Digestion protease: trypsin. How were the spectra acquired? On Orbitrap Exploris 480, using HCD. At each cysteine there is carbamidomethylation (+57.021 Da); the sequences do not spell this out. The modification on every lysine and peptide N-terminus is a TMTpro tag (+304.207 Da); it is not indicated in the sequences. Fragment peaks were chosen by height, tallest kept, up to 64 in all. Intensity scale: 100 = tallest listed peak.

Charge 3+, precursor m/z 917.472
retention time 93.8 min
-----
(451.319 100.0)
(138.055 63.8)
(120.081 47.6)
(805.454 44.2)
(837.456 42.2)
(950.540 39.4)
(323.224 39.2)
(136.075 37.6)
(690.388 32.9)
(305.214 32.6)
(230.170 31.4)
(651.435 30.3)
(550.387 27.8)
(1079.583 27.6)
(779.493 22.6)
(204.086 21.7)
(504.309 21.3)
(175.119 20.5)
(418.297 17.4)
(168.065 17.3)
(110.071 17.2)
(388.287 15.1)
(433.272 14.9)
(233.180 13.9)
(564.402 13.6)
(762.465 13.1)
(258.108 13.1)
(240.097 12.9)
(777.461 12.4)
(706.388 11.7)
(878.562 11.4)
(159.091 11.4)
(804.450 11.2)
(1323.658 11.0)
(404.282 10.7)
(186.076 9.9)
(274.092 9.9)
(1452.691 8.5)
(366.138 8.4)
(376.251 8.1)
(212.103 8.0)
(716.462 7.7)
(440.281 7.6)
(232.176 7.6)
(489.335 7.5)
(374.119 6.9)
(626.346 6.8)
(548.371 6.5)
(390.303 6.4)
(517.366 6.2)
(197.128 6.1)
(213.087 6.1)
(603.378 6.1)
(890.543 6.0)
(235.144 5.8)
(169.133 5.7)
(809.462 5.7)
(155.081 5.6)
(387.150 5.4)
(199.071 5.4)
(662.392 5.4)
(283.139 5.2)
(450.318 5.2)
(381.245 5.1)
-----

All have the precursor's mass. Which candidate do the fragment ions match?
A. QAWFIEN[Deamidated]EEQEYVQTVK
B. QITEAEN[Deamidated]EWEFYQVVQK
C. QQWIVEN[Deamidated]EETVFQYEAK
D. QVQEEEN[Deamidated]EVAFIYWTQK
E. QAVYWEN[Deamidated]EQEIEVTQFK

A: QAWFIEN[Deamidated]EEQEYVQTVK. Matched b and y ion counts: 13 for A, 2 for B, 2 for C, 2 for D and 4 for E.

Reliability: 95%
Identified fragments: {"451.319": "y1", "120.081": "F immonium", "837.456": "b4", "950.540": "b5", "136.075": "Y immonium", "690.388": "b3", "305.214": "tag ion", "651.435": "y3", "550.387": "y2", "1079.583": "b6", "779.493": "y4", "504.309": "b2", "433.272": "b1", "762.465": "y4-NH3", "258.108": "EQ internal", "240.097": "EQ-H2O internal", "878.562": "y5", "159.091": "W immonium", "1323.658": "b8", "1452.691": "b9", "374.119": "EN[Deamidated]E internal", "809.462": "a4", "387.150": "EEQ internal", "662.392": "a3", "381.245": "y4-H2O++"}